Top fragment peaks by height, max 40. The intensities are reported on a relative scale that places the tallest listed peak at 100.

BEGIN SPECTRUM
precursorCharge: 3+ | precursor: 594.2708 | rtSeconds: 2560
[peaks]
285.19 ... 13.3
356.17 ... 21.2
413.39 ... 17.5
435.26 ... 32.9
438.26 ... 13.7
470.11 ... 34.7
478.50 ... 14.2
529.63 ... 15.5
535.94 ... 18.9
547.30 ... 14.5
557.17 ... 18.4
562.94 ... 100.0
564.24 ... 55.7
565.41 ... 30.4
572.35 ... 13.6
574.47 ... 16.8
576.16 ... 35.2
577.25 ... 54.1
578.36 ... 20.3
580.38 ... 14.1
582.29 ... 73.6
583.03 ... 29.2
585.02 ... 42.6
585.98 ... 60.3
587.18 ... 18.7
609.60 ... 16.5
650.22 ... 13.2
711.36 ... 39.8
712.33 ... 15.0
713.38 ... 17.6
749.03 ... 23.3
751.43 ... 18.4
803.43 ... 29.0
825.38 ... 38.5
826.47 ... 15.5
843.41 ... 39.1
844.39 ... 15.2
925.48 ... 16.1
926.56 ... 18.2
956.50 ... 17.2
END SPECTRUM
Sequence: ANVANEEDINFESSNK
Chance of being right: 99%
Modifications: none
Chemical formula: C73H113N21O31
Calculated monoisotopic mass: 1779.7911 Da
Explained intensity: 45%
Cleavages seen: 7 of 15
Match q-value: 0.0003
Organism: Clostridioides difficile
Observed mass: 1779.791 Da
Labelled peaks:
* 582.29 = b6-NH3
* 564.24 = y5
* 711.36 = y6
* 843.41 = b8
* 825.38 = y7
* 470.11 = y8^2 or b5
* 435.26 = y4
* 749.03 = y13^2
* 356.17 = b4
* 535.94 = b10^2
* 713.38 = y12^2
* 413.39 = y7^2 or b8-H2O^2
* 956.50 = b9
* 609.60 = b11^2
* 826.47 = y7 isotope
* 844.39 = b8 isotope
* 712.33 = y6 isotope
* 285.19 = b3

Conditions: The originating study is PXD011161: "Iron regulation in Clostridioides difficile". Sample origin: Clostridioides difficile 050-P50-2011. Sample details: material: cells (cytoplasmic proteome); genotype: wild type; treatment: high iron; dose: 15 µM iron; time: exponential growth phase; medium: Clostridium difficile minimal medium (CDMM). Protease: trypsin. Fragmentation: CID; instrument: LTQ Orbitrap Elite. Fragments were measured at unit resolution, so match them within 0.5 m/z.